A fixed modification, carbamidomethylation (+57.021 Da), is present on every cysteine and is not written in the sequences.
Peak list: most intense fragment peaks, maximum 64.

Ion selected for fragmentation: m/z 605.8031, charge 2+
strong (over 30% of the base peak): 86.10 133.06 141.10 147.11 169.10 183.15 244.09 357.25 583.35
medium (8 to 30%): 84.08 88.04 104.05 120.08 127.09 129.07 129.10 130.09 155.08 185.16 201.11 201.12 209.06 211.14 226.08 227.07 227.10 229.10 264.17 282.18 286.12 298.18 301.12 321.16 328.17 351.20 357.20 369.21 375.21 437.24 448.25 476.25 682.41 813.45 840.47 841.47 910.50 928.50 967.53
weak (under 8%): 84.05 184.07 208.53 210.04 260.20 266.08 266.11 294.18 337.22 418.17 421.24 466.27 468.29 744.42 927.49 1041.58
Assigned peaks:
mz,ion
357.25,y3+
583.35,y5+
86.10,Imm-L/I
244.09,b2+
147.11,y1+
227.07,b2-NH3+
967.53,y9+
88.04,a1+
129.10,y1-H2O+
910.50,y8+
130.09,y1-NH3+
286.12,internal GPM
104.05,Imm-M
682.41,y6+
226.08,b2-H2O+
328.17,internal PMV
437.24,internal PEPL
813.45,y7+
301.12,b3+
84.08,Imm-K-NH3
468.29,y4-H2O+
260.20,y2+
84.05,Imm-E-H2O
Potential peptides:
1) DQGPMVPEPLK - highly likely, 90%
Monoisotopic mass: 1209.6064 Da
Mass error: -12.1 ppm
Bond coverage: 8 of 10
Protein match: Microtubule associated protein 6 (MAP6, A0ABI7ZTN6)
Species: Felis catus
Order not shown by the fragments: D1-Q2, P7-E8

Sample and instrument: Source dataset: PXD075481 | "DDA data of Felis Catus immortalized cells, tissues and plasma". In terms of species, the sample is from Felis catus. Sample conditions: material: brain tissue; health: healthy. Proteins were digested with trypsin. Run on Q Exactive HF, fragmented with HCD.